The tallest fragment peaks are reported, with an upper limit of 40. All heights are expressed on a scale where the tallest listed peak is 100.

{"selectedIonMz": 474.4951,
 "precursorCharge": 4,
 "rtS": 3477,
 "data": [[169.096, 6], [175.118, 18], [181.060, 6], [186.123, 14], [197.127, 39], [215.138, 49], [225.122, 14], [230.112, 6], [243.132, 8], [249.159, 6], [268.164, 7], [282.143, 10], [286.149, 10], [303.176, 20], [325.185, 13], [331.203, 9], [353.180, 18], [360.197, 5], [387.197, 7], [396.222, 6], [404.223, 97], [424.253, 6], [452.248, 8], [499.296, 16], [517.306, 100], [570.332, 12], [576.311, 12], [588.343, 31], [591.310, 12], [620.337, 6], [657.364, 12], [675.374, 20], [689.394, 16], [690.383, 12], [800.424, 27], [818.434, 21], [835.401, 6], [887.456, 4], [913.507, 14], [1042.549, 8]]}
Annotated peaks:
m/z 175.118: y1+
m/z 303.176: y2+
m/z 404.223: y3+
m/z 517.306: y4+
m/z 588.343: y5+
m/z 675.374: y6+
m/z 835.401: y7+
m/z 243.132: b2+
m/z 818.434: b7+
m/z 286.149: y2-NH3+
m/z 387.197: y3-NH3+
m/z 499.296: y4-H2O+
m/z 570.332: y5-H2O+
m/z 657.364: y6-H2O+
m/z 225.122: b2-H2O+
m/z 282.143: b3-H2O+
m/z 353.180: b4-H2O+
m/z 452.248: b5-H2O+
m/z 800.424: b7-H2O+
m/z 913.507: b8-H2O+
m/z 1042.549: b9-H2O+
m/z 215.138: a2+
m/z 230.112: TQ internal
m/z 591.310: K[+57.0215]YLE internal
Rank 1: EIGAVK[+57.0215]YLEC[+57.0215]SALTQR
Conf.: favoured
Observed mass: 1893.951 Da

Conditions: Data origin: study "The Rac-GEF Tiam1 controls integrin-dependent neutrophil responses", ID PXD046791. Origin (species): Mus musculus. Recorded for this sample: material: neutrophils; treatment: fMLP; bait GST-Rac1-G15A; extract: GST-Rac1-G15A pull-down, high-pH reversed-phase fractions. Proteolysis: trypsin. Fragmentation: HCD; instrument: Orbitrap Fusion Lumos.